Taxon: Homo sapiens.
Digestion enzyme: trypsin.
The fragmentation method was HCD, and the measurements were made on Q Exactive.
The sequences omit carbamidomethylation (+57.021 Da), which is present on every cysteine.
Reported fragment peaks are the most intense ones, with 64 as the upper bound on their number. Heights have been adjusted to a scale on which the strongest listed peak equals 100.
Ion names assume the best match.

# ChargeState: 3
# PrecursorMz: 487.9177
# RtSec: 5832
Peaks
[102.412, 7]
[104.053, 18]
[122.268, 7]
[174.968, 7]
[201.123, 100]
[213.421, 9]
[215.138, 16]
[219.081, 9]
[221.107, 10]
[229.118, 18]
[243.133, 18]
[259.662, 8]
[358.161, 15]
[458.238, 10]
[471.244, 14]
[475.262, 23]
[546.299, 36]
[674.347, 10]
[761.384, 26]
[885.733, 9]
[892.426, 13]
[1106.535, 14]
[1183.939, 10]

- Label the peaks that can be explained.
  * 104.053 = Imm-M
* 201.123 = a2
* 215.138 = internal IE-CO
* 219.081 = internal MS
* 229.118 = b2
* 243.133 = internal IE
* 358.161 = b3
* 458.238 = y4-NH3
* 471.244 = b4
* 475.262 = y4
* 546.299 = y5
* 761.384 = y7
* 892.426 = y8

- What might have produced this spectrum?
  DIELVMSQANVSR 0.99